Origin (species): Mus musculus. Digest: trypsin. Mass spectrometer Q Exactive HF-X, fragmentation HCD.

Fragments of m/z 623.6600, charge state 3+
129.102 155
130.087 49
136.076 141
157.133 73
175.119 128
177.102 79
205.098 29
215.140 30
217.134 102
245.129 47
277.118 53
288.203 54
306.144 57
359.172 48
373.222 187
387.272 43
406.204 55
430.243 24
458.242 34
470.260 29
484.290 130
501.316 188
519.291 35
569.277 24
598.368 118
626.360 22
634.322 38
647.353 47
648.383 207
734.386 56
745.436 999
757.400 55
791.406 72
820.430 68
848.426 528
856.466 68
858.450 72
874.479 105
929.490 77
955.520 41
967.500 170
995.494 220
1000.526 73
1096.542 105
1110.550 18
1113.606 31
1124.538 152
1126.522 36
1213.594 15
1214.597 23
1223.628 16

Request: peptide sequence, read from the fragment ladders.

Neutral precursor mass: 1867.958 Da, from m/z 623.6600 at charge 3+.

Here is the y series, read from the C-terminus and starting from water plus a proton (19.018):
y1 175.119: +156.101 = R
y2 288.203: +113.084 = L/I
y3 387.272: +99.069 = V
y4 501.316: +114.044 = N
y5 648.383: +147.067 = F
y6 745.436: +97.053 = P
y7 874.479: +129.043 = E
Gap from the last y ion to MH+: 994.49 = a gap of unknown composition

Series: b; read from: N-terminus; start: a proton (1.007):
b(n) 484.290: +483.283 = a gap of unknown composition
b(n) 647.353: +163.063 = Y
b(n) 734.386: +87.033 = S
b(n) 791.406: +57.020 = G
b(n) 848.426: +57.020 = G
b(n) 995.494: +147.068 = F
b(n) 1124.538: +129.044 = E

These steps get as far as [483.283]YSGGFEPFNVLR, leaving the gaps open. Read L as L or I.

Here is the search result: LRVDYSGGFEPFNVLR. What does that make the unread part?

LRVD accounts for the 483.283 gap (calc. 483.281).
Its calculated mass is 1867.958 Da, and the precursor gives 1867.958.

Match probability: 99%
Peak identities: immonium Y (136.08); y1 (175.12); GF-CO internal (177.10); GF internal (205.10); PF-CO internal (217.13); PF internal (245.13); FE internal (277.12); y2 (288.20); PFN internal (359.17); y6++ (373.22); y3 (387.27); PFNV internal (458.24); b4 (484.29); y4 (501.32); b5 (647.35); y5 (648.38); b6 (734.39); y6 (745.44); b7 (791.41); a8 (820.43); b8 (848.43); y7-H2O (856.47); y7 (874.48); a9 (967.50); b9 (995.49); a10 (1096.54); b10 (1124.54)